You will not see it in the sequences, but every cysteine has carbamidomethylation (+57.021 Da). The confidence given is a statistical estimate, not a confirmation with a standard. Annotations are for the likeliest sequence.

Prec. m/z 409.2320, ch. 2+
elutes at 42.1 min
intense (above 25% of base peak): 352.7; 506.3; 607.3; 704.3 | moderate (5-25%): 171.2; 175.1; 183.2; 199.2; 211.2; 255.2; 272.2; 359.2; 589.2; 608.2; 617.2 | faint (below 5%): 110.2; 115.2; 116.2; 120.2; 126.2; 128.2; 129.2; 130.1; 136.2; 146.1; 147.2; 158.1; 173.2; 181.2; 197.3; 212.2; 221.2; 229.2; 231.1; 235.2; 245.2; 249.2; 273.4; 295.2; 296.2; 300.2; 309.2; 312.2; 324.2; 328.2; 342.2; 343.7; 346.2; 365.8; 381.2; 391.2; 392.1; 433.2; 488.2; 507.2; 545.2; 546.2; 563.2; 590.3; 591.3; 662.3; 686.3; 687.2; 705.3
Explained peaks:
- 120.2: immonium F
- 175.1: y1
- 183.2: a2
- 211.2: b2
- 255.2: y2-NH3
- 272.2: y2
- 312.2: b3
- 342.2: y3-NH3
- 352.7: y6++
- 359.2: y3
- 488.2: y4-H2O
- 506.3: y4
- 507.2: y4 isotope
- 589.2: y5-H2O
- 607.3: y5
- 608.2: y5 isotope
- 686.3: y6-H2O
- 704.3: y6
- 705.3: y6 isotope
Candidate sequences:
* IPTFSPR, 0.99
Modifications: none; Elemental formula: C38H60N10O10; Mass error: +0.1 ppm; Share of listed intensity explained: 71%; Bond coverage: 6 of 6; Precursor neutral mass: 816.449 Da; Residues whose order the peaks leave open: none

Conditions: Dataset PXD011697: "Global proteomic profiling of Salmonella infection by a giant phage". The sample derives from Salmonella phage SPN3US. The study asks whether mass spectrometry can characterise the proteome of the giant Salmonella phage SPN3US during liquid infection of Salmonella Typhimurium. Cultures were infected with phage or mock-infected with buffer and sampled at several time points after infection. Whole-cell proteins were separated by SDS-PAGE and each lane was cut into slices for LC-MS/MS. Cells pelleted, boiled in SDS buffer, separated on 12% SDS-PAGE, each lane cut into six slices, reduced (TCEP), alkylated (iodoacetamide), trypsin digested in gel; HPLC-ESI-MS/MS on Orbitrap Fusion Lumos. Conditions of this sample: material: cells; medium: M9CA medium with glucose. Digest: trypsin. Measurements were performed with Orbitrap Fusion Lumos as the instrument. The fragment scans are low resolution (about ±0.5 m/z).